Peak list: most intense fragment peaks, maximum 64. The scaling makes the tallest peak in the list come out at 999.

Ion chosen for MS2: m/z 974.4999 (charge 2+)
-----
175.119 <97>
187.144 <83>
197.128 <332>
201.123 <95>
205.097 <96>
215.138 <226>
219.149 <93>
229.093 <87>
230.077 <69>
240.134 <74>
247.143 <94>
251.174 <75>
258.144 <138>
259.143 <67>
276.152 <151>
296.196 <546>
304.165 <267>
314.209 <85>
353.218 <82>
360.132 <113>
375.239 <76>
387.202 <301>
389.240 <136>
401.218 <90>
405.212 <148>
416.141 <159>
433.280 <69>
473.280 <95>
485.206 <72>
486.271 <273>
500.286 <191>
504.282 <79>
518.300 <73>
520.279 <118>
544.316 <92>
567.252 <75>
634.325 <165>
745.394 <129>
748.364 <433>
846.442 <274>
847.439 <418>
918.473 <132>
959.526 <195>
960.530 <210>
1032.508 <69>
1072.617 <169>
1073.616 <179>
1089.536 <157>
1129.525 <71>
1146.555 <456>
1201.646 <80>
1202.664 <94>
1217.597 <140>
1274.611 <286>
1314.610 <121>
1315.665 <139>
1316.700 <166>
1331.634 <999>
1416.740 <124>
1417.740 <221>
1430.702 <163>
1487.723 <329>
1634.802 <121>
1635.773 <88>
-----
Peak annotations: y(2) 276.15, y(3) 389.24, y(4) 520.28, y(5) 634.33, y(6) 748.36, y(7) 847.44, y(8) 918.47, y(9) 1032.51, y(10) 1089.54, y(11) 1146.56, y(12) 1217.60, y(13) 1274.61, y(14) 1331.63, y(15) 1430.70, y(16) 1487.72, y(17) 1634.80, b(2) 215.14, b(3) 314.21, b(5) 518.30, y(2)-H2O 258.14, y(11)-NH3 1129.53, y(14)-NH3 1314.61, b(2)-H2O 197.13, b(3)-H2O 296.20, b(5)-H2O 500.29, a(2) 187.14, int(TV) 201.12, int(FG) 205.10, int(VF-CO) 219.15, int(NN) 229.09, int(VF) 247.14, int(VFG) 304.17, int(NNM) 360.13, int(TVFG) 405.21
Suggested sequence: ITVFGVGGAGGNAVNNMIEK
Probability: 99%
Modified residues: none | Molecular formula: C84H138N24O27S | Monoisotopic mass: 1946.9884 Da | Error: -1.6 ppm | Explained intensity: 65% | Bond coverage: 17 of 19 | Organism: Ruegeria pomeroyi | Observed mass: 1946.985 Da | Residues whose order the peaks leave open: I1-T2, E19-K20
Another precursor seems to contribute: DANDLTNELLTSNAANLR/2 at m/z 972.98, with y(1) 175.12, b(4) 416.14, y(4) 473.28, y(5) 544.32, y(7) 745.39, y(8) 846.44, y(9) 959.53, y(10) 1072.62, y(11) 1201.65, y(13) 1416.74

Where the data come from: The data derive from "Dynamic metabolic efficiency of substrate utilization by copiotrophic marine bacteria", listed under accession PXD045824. Species in the dataset: Alteromonas macleodii and Ruegeria pomeroyi DSS-3. The sample: strain: DSS-3; material: cells; medium: acetate. The sample was digested using trypsin. Data acquired on Orbitrap Fusion.